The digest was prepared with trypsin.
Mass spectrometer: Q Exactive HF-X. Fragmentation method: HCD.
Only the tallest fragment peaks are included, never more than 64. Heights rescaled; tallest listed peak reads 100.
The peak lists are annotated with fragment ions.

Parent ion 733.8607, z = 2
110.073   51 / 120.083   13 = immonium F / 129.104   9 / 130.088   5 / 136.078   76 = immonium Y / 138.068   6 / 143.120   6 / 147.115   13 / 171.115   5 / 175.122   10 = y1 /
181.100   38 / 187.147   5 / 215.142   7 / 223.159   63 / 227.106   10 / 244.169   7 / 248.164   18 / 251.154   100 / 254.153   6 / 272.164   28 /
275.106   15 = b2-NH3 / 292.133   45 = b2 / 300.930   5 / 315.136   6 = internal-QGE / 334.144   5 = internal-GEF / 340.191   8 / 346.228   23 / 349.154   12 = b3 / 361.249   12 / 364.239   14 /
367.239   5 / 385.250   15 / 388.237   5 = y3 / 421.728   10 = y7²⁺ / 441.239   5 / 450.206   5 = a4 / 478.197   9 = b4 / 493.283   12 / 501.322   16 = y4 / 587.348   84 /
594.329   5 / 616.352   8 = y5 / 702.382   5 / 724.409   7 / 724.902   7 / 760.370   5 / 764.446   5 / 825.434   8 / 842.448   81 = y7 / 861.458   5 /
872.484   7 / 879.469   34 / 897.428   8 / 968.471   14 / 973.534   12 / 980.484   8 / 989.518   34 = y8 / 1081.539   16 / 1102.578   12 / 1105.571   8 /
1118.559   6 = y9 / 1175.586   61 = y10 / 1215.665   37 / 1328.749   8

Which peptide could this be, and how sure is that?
{"YQGEFPEDINVR": "99%"}
Likely interfering peptide: SALLIAHQDDINR/2 at m/z 733.40, with 272.16 b3; 385.25 b4; 760.37 y6; 897.43 y7; 968.47 y8